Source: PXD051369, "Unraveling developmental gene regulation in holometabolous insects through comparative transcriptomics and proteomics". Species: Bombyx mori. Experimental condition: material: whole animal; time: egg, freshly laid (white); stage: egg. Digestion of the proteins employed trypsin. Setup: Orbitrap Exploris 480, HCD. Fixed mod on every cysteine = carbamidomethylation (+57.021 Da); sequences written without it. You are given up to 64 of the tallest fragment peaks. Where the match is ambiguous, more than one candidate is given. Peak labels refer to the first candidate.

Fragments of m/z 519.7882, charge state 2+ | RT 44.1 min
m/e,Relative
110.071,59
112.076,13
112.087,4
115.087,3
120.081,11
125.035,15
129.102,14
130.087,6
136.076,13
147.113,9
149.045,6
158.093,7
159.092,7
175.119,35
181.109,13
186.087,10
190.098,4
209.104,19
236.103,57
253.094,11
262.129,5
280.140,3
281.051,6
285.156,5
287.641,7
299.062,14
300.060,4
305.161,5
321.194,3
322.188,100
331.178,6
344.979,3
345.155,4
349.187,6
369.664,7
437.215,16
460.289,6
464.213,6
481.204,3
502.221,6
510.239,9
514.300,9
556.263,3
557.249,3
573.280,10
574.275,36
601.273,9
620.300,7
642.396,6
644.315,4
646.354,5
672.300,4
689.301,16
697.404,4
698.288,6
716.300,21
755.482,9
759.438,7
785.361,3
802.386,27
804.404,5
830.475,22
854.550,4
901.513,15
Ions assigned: 175.119 (y(1) +R), 460.289 (y(4) +TLA), 646.354 (y(6) +AD), 759.438 (y(7) +L), 830.475 (y(8) +A), 901.513 (y(9) +A), 209.104 (b(2) +HA), 280.140 (b(3) +A), 158.093 (y(1)-NH3), 262.129 (b(3)-H2O), 181.109 (a(2)), 110.071 (Imm-H), 112.087 (Imm-R-NH3)
Sequence: HAALADTLAR
Estimated confidence: 99%
Modifications: none; Chemical formula: C44H75N15O14; Monoisotopic mass: 1037.5618 Da; Bond coverage: 6 of 9; Observed mass: 1037.562 Da